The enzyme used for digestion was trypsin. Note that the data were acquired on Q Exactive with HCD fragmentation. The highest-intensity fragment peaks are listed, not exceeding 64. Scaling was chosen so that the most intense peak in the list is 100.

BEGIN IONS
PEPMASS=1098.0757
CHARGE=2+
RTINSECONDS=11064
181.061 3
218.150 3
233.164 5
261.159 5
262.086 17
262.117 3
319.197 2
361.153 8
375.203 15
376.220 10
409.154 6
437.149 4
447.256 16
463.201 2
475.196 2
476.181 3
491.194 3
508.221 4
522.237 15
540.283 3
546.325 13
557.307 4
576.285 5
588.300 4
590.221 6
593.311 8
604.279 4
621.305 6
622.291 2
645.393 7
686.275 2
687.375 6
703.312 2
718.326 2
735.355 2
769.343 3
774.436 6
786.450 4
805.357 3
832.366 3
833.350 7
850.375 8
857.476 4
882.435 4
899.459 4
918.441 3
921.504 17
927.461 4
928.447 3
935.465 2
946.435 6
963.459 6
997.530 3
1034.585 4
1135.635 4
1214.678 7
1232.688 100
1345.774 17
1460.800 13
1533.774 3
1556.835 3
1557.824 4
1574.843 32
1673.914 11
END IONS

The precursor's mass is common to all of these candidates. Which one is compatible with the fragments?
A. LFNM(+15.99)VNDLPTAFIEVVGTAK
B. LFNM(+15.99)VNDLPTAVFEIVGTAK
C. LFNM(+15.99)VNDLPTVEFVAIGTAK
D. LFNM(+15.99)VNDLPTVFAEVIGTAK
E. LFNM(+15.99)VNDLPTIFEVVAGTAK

Answer: E (LFNM(+15.99)VNDLPTIFEVVAGTAK).

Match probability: 0.99
Marked peaks:
- 1232.688: y12
- 1574.843: y15
- 921.504: y9
- 262.086: int NM(+15.99)
- 1345.774: y13
- 447.256: y5
- 522.237: b4
- 375.203: b3
- 546.325: y6
- 1460.800: y14
- 1673.914: y16
- 376.220: y4
- 593.311: a5
- 361.153: int NM(+15.99)V
- 850.375: b7
- 833.350: b7-NH3
- 645.393: y7
- 1214.678: y12-H2O
- 946.435: b8-NH3
- 774.436: y8
- 963.459: b8
- 409.154: int FNM(+15.99)
- 621.305: b5
- 687.375: int PTIFEV
- 261.159: b2
- 233.164: a2
- 1557.824: y15-NH3
- 604.279: b5-NH3
- 588.300: int PTIFE
- 1034.585: y10
- 508.221: int FNM(+15.99)V
- 1135.635: y11
- 899.459: b8-CH4SO
- 557.307: b5-CH4SO
- 832.366: b7-H2O
- 476.181: int M(+15.99)VND
- 218.150: y2
- 262.117: int FN
- 1556.835: y15-H2O
- 718.326: b6-NH3
- 735.355: b6
- 319.197: y3
- 935.465: a8
- 475.196: int NM(+15.99)VN